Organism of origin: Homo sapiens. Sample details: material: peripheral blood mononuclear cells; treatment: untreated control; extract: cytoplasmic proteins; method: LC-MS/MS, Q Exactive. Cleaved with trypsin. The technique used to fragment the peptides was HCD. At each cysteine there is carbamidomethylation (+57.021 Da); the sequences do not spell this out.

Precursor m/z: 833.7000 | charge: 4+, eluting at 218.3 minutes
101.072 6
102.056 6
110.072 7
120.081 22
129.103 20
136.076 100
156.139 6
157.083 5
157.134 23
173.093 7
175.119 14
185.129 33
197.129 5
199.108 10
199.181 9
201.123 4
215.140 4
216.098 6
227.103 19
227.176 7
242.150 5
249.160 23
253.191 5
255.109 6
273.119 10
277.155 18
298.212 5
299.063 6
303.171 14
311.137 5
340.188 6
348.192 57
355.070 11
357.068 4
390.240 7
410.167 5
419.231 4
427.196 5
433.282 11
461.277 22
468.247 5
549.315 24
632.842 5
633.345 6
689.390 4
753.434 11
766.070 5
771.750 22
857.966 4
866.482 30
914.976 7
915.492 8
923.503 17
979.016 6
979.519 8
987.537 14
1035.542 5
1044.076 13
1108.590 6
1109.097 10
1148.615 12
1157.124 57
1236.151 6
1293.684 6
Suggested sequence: ALYLIATN[Deamidated]GTPELQNPEKLSPIFRDFLNR (prob. 90%); ALYLIATNGTPELQNPEKLSPIFRDFLNR via the M+1 peak (prob. 10%)
Modifications: deamidation on N8
Chemical formula: C152H239N39O45
Calculated mass: 3330.7612 Da
Explained intensity: 81%
Backbone bonds with an ion: 15 of 28
Organism: Homo sapiens
Observed mass: 3330.771 Da
Order not fixed by the main ion series: A1-L2, I5-N8, G9-T10, P16-E17, S20-D25, F26-N28
Fragment matches under the best match:
mz,ion
101.07,imm(Q)
102.06,imm(E)
120.08,imm(F)
136.08,imm(Y)
157.13,a2
173.09,int AT
175.12,y1
185.13,b2
199.11,int TP
199.18,int LI-CO
201.12,int LS
227.10,int PE
227.18,int LI
242.15,int LQ
249.16,int LY-CO
277.16,int LY
298.21,int LIA
340.19,int PEL
348.19,b3
390.24,int LYL
433.28,a4
461.28,b4
468.25,int PELQ
549.32,y4
632.84,y10++
633.35,y10++ iso1
689.39,y11++
753.43,y12++
771.75,y19+++
857.97,y14-NH3++
866.48,y14++
923.50,y15++
979.02,y16-NH3++
979.52,y16-NH3++ iso1
987.54,y16++
1044.08,y17++
1108.59,y18++
1109.10,y18++ iso1
1148.62,y19-NH3++
1157.12,y19++
1236.15,y21++